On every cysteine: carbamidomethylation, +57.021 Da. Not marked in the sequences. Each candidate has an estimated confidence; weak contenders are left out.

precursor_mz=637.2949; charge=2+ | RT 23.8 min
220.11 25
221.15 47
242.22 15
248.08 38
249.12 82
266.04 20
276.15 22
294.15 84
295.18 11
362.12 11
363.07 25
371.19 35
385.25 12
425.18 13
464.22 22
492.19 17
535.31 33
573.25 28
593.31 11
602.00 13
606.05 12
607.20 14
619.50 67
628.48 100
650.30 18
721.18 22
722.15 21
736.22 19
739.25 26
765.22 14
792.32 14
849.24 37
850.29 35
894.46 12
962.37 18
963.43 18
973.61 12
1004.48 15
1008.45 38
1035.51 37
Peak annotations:
294.15 y(2)+
464.22 y(4)+
535.31 y(5)+
650.30 y(6)+
765.22 y(7)+
894.46 y(8)+
1008.45 y(9)+
573.25 y(10)++
266.04 b(2)+
739.25 b(6)+
276.15 y(2)-H2O+
248.08 b(2)-H2O+
249.12 b(2)-NH3+
362.12 b(3)-H2O+
363.07 b(3)-NH3+
492.19 b(4)-NH3+
607.20 b(5)-NH3+
721.18 b(6)-H2O+
792.32 b(7)-H2O+
849.24 b(8)-H2O+
962.37 b(9)-H2O+
628.48 precursor-H2O++
Proposed sequence: QHNEDDAGIFK (prob. 0.99)
Modified residues: none | Formula: C54H80N16O20 | Calculated mass: 1272.5735 Da | Precursor mass error: +1.4 ppm | Explained intensity: 62% | Bonds covered: 8 of 10 | Protein's organism: Bacillus subtilis

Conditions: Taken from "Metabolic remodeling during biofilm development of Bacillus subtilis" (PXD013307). The specimen is from Bacillus subtilis subsp. subtilis NCIB 3610 = ATCC 6051 = DSM 10. Sample conditions: strain: NCIB 3610; material: pellicle biofilm cells; time: 32 h. Cleaved with trypsin. Frag. method: HCD. MS2 resolution: low (0.5 m/z tolerance).